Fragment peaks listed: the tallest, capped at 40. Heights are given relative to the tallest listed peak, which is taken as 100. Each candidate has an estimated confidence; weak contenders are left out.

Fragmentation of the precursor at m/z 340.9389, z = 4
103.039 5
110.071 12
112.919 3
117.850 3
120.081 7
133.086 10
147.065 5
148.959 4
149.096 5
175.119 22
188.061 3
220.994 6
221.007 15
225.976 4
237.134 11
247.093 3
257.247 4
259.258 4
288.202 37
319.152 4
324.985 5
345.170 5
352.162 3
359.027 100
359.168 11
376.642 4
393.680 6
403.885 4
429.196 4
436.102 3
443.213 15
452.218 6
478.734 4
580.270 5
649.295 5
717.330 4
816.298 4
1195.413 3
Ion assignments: {"175.119": "y1", "288.202": "y2", "237.134": "b2", "352.162": "b3", "580.270": "b5", "717.330": "b6", "359.168": "b6 2+", "452.218": "b8 2+", "443.213": "b8-H2O 2+", "478.734": "b9-H2O 2+", "110.071": "immonium H"}
Suggested sequence: VHDLDHVSAVLR
Estimated confidence: 99%
Mods: none | Calculated monoisotopic mass: 1359.7259 Da | Mass error: +0.4 ppm | Share of listed intensity explained: 36% | Bond coverage: 7 of 11 | Order not fixed by the main ion series: V1-H2, L4-D5, V7-S8, A9-V10

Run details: Protease used: trypsin.